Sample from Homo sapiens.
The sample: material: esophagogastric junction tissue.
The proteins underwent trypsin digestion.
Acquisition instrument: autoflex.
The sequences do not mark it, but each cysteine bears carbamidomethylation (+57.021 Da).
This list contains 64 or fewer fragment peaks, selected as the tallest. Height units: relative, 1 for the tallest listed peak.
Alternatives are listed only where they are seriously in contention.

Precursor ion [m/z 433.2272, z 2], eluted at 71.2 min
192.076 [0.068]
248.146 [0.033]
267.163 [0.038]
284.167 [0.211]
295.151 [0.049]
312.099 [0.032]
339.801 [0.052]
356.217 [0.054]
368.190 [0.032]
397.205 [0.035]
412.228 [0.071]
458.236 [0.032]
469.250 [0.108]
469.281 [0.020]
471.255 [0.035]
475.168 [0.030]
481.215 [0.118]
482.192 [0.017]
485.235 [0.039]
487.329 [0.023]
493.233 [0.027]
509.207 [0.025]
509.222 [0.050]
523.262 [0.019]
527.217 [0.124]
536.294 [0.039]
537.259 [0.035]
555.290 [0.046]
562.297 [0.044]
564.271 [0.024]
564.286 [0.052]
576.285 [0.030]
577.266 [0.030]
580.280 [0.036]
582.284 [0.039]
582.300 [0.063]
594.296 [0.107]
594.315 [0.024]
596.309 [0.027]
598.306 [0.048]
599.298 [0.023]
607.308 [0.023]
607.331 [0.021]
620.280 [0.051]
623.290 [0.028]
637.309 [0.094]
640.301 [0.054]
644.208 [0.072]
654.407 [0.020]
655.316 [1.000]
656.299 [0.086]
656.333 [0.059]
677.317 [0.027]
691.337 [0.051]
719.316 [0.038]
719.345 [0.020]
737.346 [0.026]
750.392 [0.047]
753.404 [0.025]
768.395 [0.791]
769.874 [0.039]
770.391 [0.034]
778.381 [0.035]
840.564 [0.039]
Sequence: PLGEGGAHK
Conf.: 0.99
Close rivals: nothing close
PTMs: none; Elemental formula: C37H60N12O12; Theoretical neutral mass: 864.4454 Da; Share of listed intensity explained: 53%; Bonds covered: 6 of 8; Neutral mass: 864.440 Da; Cleavage: one end was not made by the enzyme
Matched peaks: 284.167 y2, 397.205 b4, 412.228 y4, 469.250 y5, 493.233 b6-H2O, 564.271 b7-H2O, 580.280 y6-H2O, 582.284 b7, 637.309 y7-H2O, 655.316 y7, 719.345 b8, 750.392 y8-H2O, 768.395 y8